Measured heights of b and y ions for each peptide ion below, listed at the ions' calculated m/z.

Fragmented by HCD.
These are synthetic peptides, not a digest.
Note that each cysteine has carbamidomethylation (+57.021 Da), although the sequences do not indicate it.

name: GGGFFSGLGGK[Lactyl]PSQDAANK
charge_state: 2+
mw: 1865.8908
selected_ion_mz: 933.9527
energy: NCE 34
mz: [147.1128, 172.0717, 261.1557, 319.1401, 332.1928, 403.2299, 466.2085, 518.2569, 519.2562, 610.2620, 646.3155, 723.3461, 733.3475, 780.3675, 830.4003, 1030.5164, 1037.5051, 1087.5378, 1144.5593, 1257.6433, 1314.6648, 1401.6969, 1548.7653]
intensity: [8, 6, 12, 14, 11, 14, 2, 11, 4, 4, 8, 5, 5, 3, 100, 8, 4, 15, 45, 6, 17, 18, 3]
ion: ["y1", "b3", "y2", "b4", "y3", "y4", "b5", "y5", "b11 2+", "b7", "y6", "b8", "y7", "b9", "y8", "y9", "b11", "y10", "y11", "y12", "y13", "y14", "y15"]

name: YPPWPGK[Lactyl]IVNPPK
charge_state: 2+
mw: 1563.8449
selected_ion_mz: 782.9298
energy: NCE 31
mz: [147.1128, 244.1656, 261.1234, 341.2183, 358.1761, 434.2686, 455.2613, 511.3057, 544.2554, 554.3297, 555.8027, 698.3297, 701.3981, 898.4457, 1021.6041, 1207.6833, 1304.7361]
intensity: [96, 33, 66, 100, 59, 5, 37, 37, 44, 39, 3, 9, 18, 3, 50, 22, 32]
ion: ["y1", "y2", "b2", "y3", "b3", "y7 2+", "y4", "y9 2+", "b4", "y5", "b9 2+", "b6", "y12 2+", "b7", "y9", "y10", "y11"]

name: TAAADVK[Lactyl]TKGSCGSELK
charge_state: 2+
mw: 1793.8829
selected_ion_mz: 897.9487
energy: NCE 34
mz: [147.1128, 173.0921, 244.1292, 260.1969, 315.1663, 389.2395, 476.2715]
intensity: [75, 14, 21, 58, 44, 21, 100]
ion: ["y1", "b2", "b3", "y2", "b4", "y3", "y4"]

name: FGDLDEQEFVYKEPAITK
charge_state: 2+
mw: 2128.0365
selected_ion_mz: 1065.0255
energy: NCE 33
mz: [147.1128, 205.0972, 248.1605, 320.1241, 361.2445, 432.2816, 433.2082, 529.3344, 548.2351, 658.3770, 677.2777, 786.4720, 791.4116, 805.3363, 934.3788, 949.5353, 1048.6038, 1081.4473, 1180.5157, 1195.6721, 1324.7147, 1452.7733, 1471.6740, 1581.8159, 1600.7166, 1696.8429]
intensity: [18, 6, 47, 89, 16, 11, 4, 100, 18, 29, 9, 22, 8, 9, 14, 48, 20, 8, 5, 29, 22, 10, 6, 10, 9, 10]
ion: ["y1", "b2", "y2", "b3", "y3", "y4", "b4", "y5", "b5", "y6", "b6", "y7", "y13 2+", "b7", "b8", "y8", "y9", "b9", "b10", "y10", "y11", "y12", "b12", "y13", "b13", "y14"]

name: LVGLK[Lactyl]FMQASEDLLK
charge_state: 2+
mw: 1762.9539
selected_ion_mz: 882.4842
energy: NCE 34
mz: [147.1128, 213.1598, 260.1969, 270.1812, 373.2809, 383.2653, 488.3079, 530.7966, 583.3813, 617.3505, 691.3552, 704.3825, 730.4498, 747.8973, 775.4196, 776.4080, 861.4903, 903.4782, 989.5488, 1034.5187, 1181.5870, 1381.7031, 1391.6875, 1494.7872, 1504.7716, 1551.8087]
intensity: [13, 33, 13, 66, 9, 7, 26, 1, 6, 10, 3, 29, 4, 1, 37, 10, 1, 23, 1, 66, 100, 44, 1, 3, 1, 25]
ion: ["y1", "b2", "y2", "b3", "y3", "b4", "y4", "b9 2+", "b5", "y5", "y11 2+", "y6", "b6", "y12 2+", "y7", "y13 2+", "b7", "y8", "b8", "y9", "y10", "y11", "b12", "y12", "b13", "y13"]

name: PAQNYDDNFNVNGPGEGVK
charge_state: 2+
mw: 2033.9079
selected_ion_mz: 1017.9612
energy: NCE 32
mz: [147.1128, 169.0972, 246.1812, 297.1557, 303.2027, 411.1987, 432.2453, 574.2620, 586.3195, 643.3409, 689.2889, 757.3839, 804.3159, 1346.6335, 1392.5815, 1461.6605, 1603.6771, 1738.7667, 1789.7412, 1937.8624]
intensity: [51, 15, 4, 100, 28, 37, 4, 7, 22, 68, 17, 79, 47, 8, 27, 3, 16, 18, 6, 5]
ion: ["y1", "b2", "y2", "b3", "y3", "b4", "y4", "b5", "y6", "y7", "b6", "y8", "b7", "y13", "b12", "y14", "b15", "y16", "b17", "y18"]

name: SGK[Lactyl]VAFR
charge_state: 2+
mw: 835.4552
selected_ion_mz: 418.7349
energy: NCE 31
mz: [145.0608, 175.1190, 246.6501, 258.1448, 322.1874, 345.1768, 346.7081, 375.2189, 393.2245, 444.2453, 492.2929, 515.2824, 662.3508, 692.4090, 749.4304]
intensity: [14, 19, 1, 10, 12, 61, 18, 5, 61, 3, 100, 1, 1, 21, 9]
ion: ["b2", "y1", "y4 2+", "b5 2+", "y2", "b3", "y5 2+", "y6 2+", "y3", "b4", "y4", "b5", "b6", "y5", "y6"]

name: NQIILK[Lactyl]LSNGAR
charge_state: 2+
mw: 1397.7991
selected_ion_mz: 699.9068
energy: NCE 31
mz: [175.1190, 243.1088, 246.1561, 303.1775, 309.1719, 356.1928, 409.2299, 417.2205, 469.2769, 504.2525, 582.3610, 617.3365, 817.4526, 895.5612, 930.5367, 1043.6207, 1156.7048, 1224.6947]
intensity: [20, 100, 1, 2, 1, 46, 1, 6, 9, 16, 1, 24, 31, 1, 54, 63, 37, 1]
ion: ["y1", "b2", "y2", "y3", "y6 2+", "b3", "y7 2+", "y4", "b4", "y5", "b5", "y6", "y7", "b7", "y8", "y9", "y10", "b11"]

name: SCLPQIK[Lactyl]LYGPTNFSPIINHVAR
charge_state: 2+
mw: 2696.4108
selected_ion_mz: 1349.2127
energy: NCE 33
mz: [175.1190, 246.1561, 345.2245, 482.2834, 596.3263, 919.5472, 1006.5792, 1153.6477, 1465.7910, 1522.8125, 1685.8759, 1798.9598, 1999.0759]
intensity: [15, 7, 9, 12, 30, 47, 26, 8, 45, 100, 65, 19, 15]
ion: ["y1", "y2", "y3", "y4", "y5", "y8", "y9", "y10", "y13", "y14", "y15", "y16", "y17"]

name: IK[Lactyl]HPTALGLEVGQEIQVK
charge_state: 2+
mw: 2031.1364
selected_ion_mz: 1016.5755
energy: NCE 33
mz: [147.1128, 246.1812, 314.2074, 374.2398, 451.2664, 487.3239, 566.8217, 616.3559, 616.3665, 649.3668, 720.4039, 744.4250, 773.4172, 801.4465, 833.4880, 859.9754, 890.5094, 900.5149, 1003.5935, 1029.5575, 1132.6361, 1199.6631, 1231.7045, 1288.7260, 1312.7471, 1383.7842, 1484.8319, 1545.8271, 1581.8846, 1718.9436, 1786.9697]
intensity: [12, 15, 29, 10, 100, 13, 8, 9, 9, 3, 9, 3, 5, 25, 8, 15, 6, 14, 9, 9, 15, 21, 12, 6, 12, 11, 10, 9, 51, 4, 3]
ion: ["y1", "y2", "b2", "y3", "b3", "y4", "b10 2+", "b11 2+", "y5", "b5", "b6", "y6", "b14 2+", "y7", "b7", "y16 2+", "b8", "y8", "b9", "y9", "b10", "y11", "b11", "b12", "y12", "y13", "y14", "b14", "y15", "y16", "b16"]

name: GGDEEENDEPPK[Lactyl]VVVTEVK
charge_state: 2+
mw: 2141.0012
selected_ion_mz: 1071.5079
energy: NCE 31
mz: [115.0502, 147.1128, 230.0771, 246.1812, 359.1198, 375.2238, 476.2715, 488.1623, 535.8264, 575.3399, 584.3528, 617.2050, 674.4083, 685.2731, 731.2479, 763.4091, 773.4767, 784.3416, 846.2748, 973.5928, 975.3174, 1014.4864, 1070.6456, 1167.6984, 1169.4230, 1296.7410, 1369.5391, 1411.7679, 1468.6074, 1525.8108, 1567.6758, 1654.8534, 1783.8960]
intensity: [1, 7, 8, 9, 7, 5, 20, 10, 1, 21, 13, 15, 19, 1, 2, 1, 10, 1, 10, 3, 8, 1, 24, 100, 1, 13, 2, 7, 2, 10, 1, 6, 2]
ion: ["b2", "y1", "b3", "y2", "b4", "y3", "y4", "b5", "y9 2+", "y5", "y10 2+", "b6", "y6", "b12 2+", "b7", "y13 2+", "y7", "b14 2+", "b8", "y8", "b9", "y17 2+", "y9", "y10", "b11", "y11", "b12", "y12", "b13", "y13", "b14", "y14", "y15"]

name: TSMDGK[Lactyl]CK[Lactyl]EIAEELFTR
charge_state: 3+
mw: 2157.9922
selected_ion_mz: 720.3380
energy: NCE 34
mz: [175.1190, 423.2350, 536.3191, 665.3617, 692.2920, 794.4043, 865.4414, 978.5255]
intensity: [100, 14, 10, 13, 12, 33, 60, 19]
ion: ["y1", "y3", "y4", "y5", "b6", "y6", "y7", "y8"]

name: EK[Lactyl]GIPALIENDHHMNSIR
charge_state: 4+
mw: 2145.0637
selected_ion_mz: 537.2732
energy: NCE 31
mz: [175.1190, 253.1306, 288.2030, 299.1658, 330.1660, 337.1593, 375.1736, 375.2350, 379.1923, 387.1874, 391.2263, 447.7218, 489.2780, 500.2715, 505.2353, 549.6071, 562.2567, 620.3185, 626.7780, 668.3614, 683.3201, 695.3541, 739.8621, 757.3774, 775.3806, 781.4454, 829.4037, 886.4252, 894.4363, 1009.4632, 1252.5487]
intensity: [54, 11, 45, 17, 24, 3, 9, 20, 2, 62, 19, 54, 100, 92, 16, 57, 31, 16, 89, 27, 80, 5, 13, 35, 20, 20, 20, 2, 18, 1, 2]
ion: ["y1", "y6 3+", "y2", "b5 2+", "b2", "y8 3+", "y9 3+", "y3", "y6 2+", "b3", "b7 2+", "y7 2+", "y4", "b4", "y8 2+", "y14 3+", "y9 2+", "y5", "y10 2+", "b6", "y11 2+", "b12 2+", "y12 2+", "y6", "y13 2+", "b7", "b14 2+", "b15 2+", "y7", "y8", "y10"]

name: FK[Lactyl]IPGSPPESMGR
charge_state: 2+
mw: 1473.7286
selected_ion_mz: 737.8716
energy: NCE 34
mz: [175.1190, 232.1404, 338.6578, 348.1918, 363.1809, 387.1842, 430.7002, 450.2129, 461.2758, 507.7373, 564.2793, 579.2555, 676.3083, 702.3821, 773.3610, 860.3931, 917.4146, 1014.4673, 1127.5514]
intensity: [3, 1, 1, 55, 1, 4, 1, 4, 11, 5, 1, 1, 3, 1, 13, 2, 4, 100, 14]
ion: ["y1", "y2", "y6 2+", "b2", "y3", "y7 2+", "y8 2+", "y4", "b3", "y10 2+", "y11 2+", "y5", "y6", "b6", "y7", "y8", "y9", "y10", "y11"]